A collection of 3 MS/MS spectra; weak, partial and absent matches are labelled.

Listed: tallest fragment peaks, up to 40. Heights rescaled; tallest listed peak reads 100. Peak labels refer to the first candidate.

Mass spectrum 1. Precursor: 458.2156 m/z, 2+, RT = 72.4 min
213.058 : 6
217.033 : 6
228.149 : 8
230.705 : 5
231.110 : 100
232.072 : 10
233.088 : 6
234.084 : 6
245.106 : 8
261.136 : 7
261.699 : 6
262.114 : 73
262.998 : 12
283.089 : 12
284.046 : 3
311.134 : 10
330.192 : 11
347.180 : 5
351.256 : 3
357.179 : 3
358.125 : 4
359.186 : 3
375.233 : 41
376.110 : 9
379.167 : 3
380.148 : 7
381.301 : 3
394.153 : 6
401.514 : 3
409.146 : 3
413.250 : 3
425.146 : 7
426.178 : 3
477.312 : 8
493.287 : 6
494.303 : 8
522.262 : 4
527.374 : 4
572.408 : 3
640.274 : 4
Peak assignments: 394.15 y3; 262.11 b2; 522.26 b4; 357.18 b3-18
Possible sequences:
1) FNIFYPD - 0.40

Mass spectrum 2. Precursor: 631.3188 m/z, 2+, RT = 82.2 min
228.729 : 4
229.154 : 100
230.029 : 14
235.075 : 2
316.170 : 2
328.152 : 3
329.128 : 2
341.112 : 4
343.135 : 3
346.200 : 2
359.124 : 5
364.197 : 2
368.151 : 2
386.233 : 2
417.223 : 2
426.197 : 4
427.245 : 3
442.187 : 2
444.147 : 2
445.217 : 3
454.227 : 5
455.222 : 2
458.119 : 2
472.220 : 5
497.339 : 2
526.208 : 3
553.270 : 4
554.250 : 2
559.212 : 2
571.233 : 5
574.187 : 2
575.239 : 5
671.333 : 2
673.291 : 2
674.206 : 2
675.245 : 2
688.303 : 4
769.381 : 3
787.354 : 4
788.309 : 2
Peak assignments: 229.15 y2; 359.12 b3; 472.22 b4; 787.35 b7; 341.11 b3-18; 553.27 b5-18; 554.25 b5-17
Possible sequences:
1) ENDLVESFVPL - 0.80

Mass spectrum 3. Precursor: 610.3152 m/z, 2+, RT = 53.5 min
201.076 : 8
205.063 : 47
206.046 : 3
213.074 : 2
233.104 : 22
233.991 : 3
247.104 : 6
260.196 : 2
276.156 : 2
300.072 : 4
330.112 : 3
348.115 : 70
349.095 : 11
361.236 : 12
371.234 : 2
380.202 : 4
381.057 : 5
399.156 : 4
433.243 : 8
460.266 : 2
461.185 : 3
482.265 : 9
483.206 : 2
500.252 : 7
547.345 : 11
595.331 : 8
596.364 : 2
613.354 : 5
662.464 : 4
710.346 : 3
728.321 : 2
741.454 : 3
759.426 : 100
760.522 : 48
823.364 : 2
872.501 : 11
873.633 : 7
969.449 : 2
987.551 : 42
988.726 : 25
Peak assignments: 260.20 y2; 361.24 y3; 547.35 y5; 759.43 y7; 380.20 y7^2; 872.50 y8; 987.55 y9; 233.10 b2; 348.12 b3; 330.11 b3-18
Possible sequences:
1) TMDIPDSVTIK - 0.99

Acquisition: The material is from Arabidopsis thaliana. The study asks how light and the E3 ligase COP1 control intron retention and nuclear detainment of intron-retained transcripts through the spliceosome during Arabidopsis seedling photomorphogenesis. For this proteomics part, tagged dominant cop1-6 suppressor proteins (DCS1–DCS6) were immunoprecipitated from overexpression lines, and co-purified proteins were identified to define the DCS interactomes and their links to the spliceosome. Experimental condition: genotype: DCS6 overexpression (YFP tag); treatment: immunoprecipitation bait DCS6 (YFP tag). The peptides result from digestion with trypsin. Tandem mass spectra were obtained on Orbitrap Fusion by means of HCD fragmentation.